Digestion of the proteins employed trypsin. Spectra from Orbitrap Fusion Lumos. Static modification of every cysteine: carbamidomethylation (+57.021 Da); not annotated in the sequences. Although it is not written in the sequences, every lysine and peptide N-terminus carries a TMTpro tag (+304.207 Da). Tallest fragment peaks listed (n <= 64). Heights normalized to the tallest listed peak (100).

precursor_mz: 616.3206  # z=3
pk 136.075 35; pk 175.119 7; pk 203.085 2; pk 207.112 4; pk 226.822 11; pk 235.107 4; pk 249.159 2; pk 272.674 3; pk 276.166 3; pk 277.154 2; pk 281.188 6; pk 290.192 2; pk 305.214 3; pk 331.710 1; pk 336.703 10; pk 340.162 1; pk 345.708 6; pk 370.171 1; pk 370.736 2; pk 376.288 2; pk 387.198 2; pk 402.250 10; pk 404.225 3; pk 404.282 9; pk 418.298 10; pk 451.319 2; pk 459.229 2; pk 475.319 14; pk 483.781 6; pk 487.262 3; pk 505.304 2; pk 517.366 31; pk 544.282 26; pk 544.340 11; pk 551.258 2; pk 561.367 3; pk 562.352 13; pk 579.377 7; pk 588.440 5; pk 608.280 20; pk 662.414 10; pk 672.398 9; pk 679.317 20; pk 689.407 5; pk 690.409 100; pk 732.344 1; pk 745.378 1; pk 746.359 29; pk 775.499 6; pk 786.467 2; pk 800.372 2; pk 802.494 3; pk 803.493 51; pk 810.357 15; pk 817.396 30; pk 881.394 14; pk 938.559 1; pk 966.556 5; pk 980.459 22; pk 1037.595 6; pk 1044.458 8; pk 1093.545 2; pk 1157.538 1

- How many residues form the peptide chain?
  Residue count: 14.

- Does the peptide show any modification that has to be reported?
  Yes, namely oxidation on M11.

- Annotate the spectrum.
  175.12 = y1 +R | 276.17 = y2 +T | 404.23 = y3 +Q | 551.26 = y4 +M[+15.9949] | 608.28 = y5 +G | 679.32 = y6 +A | 340.16 = y6^2 | 810.36 = y7 +M | 881.39 = y8 +A | 1044.46 = y9 +Y | 1157.54 = y10 +I | 418.30 = b1 +L | 475.32 = b2 +G | 562.35 = b3 +S | 690.41 = b4 +Q | 803.49 = b5 +I | 966.56 = b6 +Y | 1037.60 = b7 +A | 387.20 = y3-17 | 487.26 = y4-64 | 544.28 = y5-64 | 746.36 = y7-64 | 817.40 = y8-64 | 980.46 = y9-64 | 1093.55 = y10-64 | 544.34 = b3-18 | 672.40 = b4-18 | 786.47 = b5-17 | 662.41 = a4 | 775.50 = a5 | 938.56 = a6 | 203.09 = int. AM | 207.11 = int. YA-28 | 235.11 = int. YA | 249.16 = int. IY-28 | 277.15 = int. IY | 136.08 = Y immonium | 305.21 = cleaved tag

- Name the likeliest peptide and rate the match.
  LGSQIYAMAGM[+15.9949]QTR - 99%

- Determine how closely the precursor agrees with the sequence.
  Calculated m/z 616.3207 implies an error of -0.1 ppm.

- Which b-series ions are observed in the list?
  b1, b2, b3, b4, b5, b6 and b7.

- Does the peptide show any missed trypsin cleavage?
  No site was missed.

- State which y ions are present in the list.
  y1, y2, y3, y4, y5, y6, y7, y8, y9 and y10.